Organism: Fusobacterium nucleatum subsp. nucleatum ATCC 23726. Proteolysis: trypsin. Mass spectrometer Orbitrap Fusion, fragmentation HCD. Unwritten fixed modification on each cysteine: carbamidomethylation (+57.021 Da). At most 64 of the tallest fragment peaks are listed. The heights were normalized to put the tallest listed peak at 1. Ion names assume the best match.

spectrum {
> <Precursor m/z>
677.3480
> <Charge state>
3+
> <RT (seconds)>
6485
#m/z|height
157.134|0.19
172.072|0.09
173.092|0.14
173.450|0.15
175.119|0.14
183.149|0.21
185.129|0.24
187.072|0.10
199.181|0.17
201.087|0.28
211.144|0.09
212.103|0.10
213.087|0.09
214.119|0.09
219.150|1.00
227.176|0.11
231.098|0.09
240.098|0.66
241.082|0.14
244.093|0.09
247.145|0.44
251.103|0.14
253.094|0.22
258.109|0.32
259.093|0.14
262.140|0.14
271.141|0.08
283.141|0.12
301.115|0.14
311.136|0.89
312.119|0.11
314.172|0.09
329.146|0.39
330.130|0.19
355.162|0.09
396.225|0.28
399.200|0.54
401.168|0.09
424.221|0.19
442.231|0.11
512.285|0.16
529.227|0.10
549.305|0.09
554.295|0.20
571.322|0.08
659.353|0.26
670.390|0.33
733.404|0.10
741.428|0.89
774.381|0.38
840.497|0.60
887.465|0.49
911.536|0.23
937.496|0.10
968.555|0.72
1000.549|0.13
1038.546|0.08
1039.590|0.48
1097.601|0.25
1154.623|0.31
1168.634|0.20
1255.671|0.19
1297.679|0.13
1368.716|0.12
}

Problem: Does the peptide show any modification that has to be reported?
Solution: The answer is no.

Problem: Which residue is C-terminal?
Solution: Lysine [K].

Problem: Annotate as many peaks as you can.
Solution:
m/z 219.150: a2
m/z 247.145: b2
m/z 262.140: y2
m/z 271.141: int VNG
m/z 301.115: int NGE
m/z 399.200: y3
m/z 512.285: y4
m/z 549.305: y9^2
m/z 659.353: y5
m/z 774.381: y6
m/z 887.465: y7
m/z 1000.549: y8
m/z 1097.601: y9
m/z 1154.623: y10
m/z 1255.671: y11

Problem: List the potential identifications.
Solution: FVVNGEETGPILDFIHDK, probability 99%

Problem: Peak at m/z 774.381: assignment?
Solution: m/z 774.381 is identified as y6, representing the last 6 residues (DFIHDK), charge 1+.

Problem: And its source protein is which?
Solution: Signal peptidase I (lepB, D5RBX7), residues 232 to 249.